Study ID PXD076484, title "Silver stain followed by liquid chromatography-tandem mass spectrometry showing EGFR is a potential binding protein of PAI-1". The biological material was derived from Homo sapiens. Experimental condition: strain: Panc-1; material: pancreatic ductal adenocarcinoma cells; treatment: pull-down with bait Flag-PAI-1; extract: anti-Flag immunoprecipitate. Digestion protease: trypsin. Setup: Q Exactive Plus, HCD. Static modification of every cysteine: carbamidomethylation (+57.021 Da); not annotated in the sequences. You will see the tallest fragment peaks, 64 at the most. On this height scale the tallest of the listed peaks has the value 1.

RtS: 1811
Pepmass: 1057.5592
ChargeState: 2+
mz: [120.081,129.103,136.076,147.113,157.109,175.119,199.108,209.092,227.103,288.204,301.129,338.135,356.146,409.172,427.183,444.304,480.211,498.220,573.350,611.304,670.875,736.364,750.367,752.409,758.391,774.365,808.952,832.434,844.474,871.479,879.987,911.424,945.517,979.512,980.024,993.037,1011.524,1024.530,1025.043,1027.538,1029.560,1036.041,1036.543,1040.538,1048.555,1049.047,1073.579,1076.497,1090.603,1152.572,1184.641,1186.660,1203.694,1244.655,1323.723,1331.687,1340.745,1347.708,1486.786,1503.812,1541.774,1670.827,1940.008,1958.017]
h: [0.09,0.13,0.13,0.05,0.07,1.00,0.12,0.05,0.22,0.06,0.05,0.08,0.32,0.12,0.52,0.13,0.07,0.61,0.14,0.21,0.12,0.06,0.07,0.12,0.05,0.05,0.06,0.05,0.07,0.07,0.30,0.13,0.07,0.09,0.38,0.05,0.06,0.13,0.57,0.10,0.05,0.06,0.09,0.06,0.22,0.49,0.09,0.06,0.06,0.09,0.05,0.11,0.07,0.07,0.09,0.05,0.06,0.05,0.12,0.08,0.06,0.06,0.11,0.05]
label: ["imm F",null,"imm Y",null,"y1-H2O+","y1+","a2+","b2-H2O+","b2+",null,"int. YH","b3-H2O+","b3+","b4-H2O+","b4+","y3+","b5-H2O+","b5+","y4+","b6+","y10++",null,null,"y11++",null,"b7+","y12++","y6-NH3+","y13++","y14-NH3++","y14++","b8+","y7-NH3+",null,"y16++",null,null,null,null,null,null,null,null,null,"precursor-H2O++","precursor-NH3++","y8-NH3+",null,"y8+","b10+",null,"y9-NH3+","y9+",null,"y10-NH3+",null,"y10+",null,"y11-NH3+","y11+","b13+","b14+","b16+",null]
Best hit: [Delta:H(2)C(2)]-EAEAAIYHLQLFEELRR
Confidence in the match: fairly confident
Next best: none
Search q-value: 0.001
Protein's organism: Homo sapiens
Observed mass: 2113.104 Da
Order not shown by the fragments: L11-E13, L15-R16